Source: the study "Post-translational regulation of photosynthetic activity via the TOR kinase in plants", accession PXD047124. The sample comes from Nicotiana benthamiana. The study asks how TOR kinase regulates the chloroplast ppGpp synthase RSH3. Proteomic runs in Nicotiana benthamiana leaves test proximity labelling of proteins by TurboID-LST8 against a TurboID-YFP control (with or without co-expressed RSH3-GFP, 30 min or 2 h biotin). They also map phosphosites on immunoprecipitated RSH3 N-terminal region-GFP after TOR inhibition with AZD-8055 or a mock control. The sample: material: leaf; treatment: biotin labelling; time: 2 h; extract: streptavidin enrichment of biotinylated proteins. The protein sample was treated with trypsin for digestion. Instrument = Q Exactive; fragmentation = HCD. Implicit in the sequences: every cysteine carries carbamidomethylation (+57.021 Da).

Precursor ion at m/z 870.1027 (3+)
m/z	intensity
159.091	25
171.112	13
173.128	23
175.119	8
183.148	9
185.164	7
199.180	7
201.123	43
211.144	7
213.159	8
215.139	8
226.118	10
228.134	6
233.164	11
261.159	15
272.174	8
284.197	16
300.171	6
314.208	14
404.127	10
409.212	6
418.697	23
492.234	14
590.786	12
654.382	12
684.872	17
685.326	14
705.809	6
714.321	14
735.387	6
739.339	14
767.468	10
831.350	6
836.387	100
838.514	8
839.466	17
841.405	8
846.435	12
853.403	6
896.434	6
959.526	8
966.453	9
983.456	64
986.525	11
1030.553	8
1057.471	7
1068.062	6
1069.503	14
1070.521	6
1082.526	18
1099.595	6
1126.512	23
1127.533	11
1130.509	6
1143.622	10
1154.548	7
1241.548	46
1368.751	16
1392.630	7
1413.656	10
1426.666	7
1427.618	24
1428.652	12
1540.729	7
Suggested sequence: AVILGEALASEEDDLVFPSENFSR
Estimated confidence: 0.90
Molecular formula: C115H178N28O41 | Monoisotopic mass: 2607.2704 Da | Mass error: +6.1 ppm | Share of listed intensity explained: 36% | Cleavages seen: 12 of 23 | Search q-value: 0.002 | Protein match: acetate--CoA ligase (LOC104247783, A0A1U7YGA6) | Protein positions: 106-129 | Precursor neutral mass: 2607.286 Da
Assigned peaks: {"b2": 171.112, "y1": 175.119, "b3": 284.197, "y3": 409.212, "y7 2+": 418.697, "y8 2+": 492.234, "b7": 654.382, "y6": 739.339, "b8": 767.468, "y7": 836.387, "b9": 838.514, "y8": 983.456, "y9": 1082.526, "y21-NH3 2+": 1154.548, "b14": 1413.656}